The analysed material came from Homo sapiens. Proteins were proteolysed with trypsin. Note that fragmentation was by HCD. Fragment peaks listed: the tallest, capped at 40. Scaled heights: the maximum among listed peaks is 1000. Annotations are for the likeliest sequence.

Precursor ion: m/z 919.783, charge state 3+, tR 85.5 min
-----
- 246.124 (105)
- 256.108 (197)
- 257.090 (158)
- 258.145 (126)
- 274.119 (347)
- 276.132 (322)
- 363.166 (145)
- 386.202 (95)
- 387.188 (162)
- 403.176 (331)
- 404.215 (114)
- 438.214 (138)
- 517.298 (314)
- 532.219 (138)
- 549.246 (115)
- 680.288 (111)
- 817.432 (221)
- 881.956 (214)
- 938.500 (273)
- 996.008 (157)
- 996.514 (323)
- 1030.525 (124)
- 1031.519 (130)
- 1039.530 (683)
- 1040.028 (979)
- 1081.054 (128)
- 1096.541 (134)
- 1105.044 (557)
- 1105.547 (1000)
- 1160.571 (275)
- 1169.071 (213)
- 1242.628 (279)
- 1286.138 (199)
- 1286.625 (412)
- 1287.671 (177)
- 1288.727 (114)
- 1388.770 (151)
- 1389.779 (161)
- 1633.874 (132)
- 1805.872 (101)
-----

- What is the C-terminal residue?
  Lysine [K].

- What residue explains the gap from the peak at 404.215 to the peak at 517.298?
  The residue matching the gap of 113.083 is leucine or isoleucine (L/I), residue mass 113.084.

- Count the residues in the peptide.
  Peptide length = 23 residues.

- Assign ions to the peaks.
  404.215 → y3 +QEK
517.298 → y4 +L
1388.770 → y12
1633.874 → y14 +NM
817.432 → y14^2
881.956 → y15^2 +E
938.500 → y16^2 +L
996.008 → y17^2 +D
1039.530 → y18^2 +S
1105.044 → y19^2 +M
1169.071 → y20^2 +Q
1242.628 → y21^2 +F
1286.138 → y22^2 +S
274.119 → b2 +WS
549.246 → b4 +FQ
680.288 → b5 +M
258.145 → y2-18
386.202 → y3-18
387.188 → y3-17
1030.525 → y18-18^2
1096.541 → y19-17^2
1160.571 → y20-17^2
256.108 → b2-18
403.176 → b3-18
532.219 → b4-17
246.124 → a2
363.166 → internal SFQ
996.514 → y17^2 isotope
1040.028 → y18^2 isotope
1105.547 → y19^2 isotope
1389.779 → y12 isotope

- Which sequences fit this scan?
  WSFQMSDLENMTSAERITILQEK (prob. 99%)

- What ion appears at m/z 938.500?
  It is y16^2 at m/z 938.500: the last 16 residues (LENMTSAERITILQEK), charge 2+.

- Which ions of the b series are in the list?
  b2, b4 and b5.

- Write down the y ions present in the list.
  y3, y4, y12, y14, y15, y16, y17, y18, y19, y20, y21 and y22.

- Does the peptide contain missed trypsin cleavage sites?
  1 missed: after R16.